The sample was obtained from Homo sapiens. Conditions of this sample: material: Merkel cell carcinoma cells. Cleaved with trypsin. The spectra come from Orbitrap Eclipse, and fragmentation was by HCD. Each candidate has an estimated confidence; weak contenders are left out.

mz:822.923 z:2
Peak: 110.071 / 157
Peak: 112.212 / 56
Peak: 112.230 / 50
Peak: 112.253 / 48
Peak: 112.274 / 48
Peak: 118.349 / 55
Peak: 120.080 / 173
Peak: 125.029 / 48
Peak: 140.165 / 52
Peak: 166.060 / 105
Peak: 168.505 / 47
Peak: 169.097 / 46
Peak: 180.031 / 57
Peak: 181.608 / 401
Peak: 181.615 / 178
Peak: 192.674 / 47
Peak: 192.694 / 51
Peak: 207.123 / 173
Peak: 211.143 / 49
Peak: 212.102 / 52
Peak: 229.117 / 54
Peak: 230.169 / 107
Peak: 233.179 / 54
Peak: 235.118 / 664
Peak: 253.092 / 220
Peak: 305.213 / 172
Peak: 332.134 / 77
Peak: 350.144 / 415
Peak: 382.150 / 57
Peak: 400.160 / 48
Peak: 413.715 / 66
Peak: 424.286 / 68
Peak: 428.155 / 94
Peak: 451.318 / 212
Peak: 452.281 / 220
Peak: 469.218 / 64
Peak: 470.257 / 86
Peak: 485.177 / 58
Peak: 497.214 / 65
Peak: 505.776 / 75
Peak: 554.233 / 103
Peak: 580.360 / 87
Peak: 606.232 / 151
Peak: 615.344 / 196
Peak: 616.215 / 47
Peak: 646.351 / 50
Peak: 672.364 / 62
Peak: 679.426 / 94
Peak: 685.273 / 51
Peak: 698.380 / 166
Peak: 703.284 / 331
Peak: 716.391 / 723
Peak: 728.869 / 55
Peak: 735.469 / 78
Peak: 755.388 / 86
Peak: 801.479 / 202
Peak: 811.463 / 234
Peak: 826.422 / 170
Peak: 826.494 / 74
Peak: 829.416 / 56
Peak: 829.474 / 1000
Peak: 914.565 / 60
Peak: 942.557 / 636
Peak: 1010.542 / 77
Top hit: (+304.21)-FYTLIPHDFGM (0.99)
Calculated mass: 1643.8342 Da; From protein: Poly [ADP-ribose] polymerase 1 (PARP1, P09874); Position in protein: 736-746; Taxon: Homo sapiens; Neutral mass: 1643.831 Da; Order not shown by the fragments: H7-D8, F9-M11
Fragment annotation: [(110.071, "immonium H"), (120.080, "immonium F"), (207.123, "int PH-CO"), (211.143, "int IP"), (235.118, "int PH"), (253.092, "int HD"), (305.213, "whole tag"), (350.144, "int PHD"), (400.160, "int HDF"), (424.286, "a1"), (452.281, "b1"), (497.214, "int PHDF"), (554.233, "int PHDFG"), (606.232, "y5"), (615.344, "b2"), (646.351, "b8++"), (685.273, "y6-H2O"), (698.380, "b3-H2O"), (703.284, "y6"), (716.391, "b3"), (801.479, "a4"), (811.463, "b4-H2O"), (829.474, "b4"), (914.565, "a5"), (942.557, "b5")]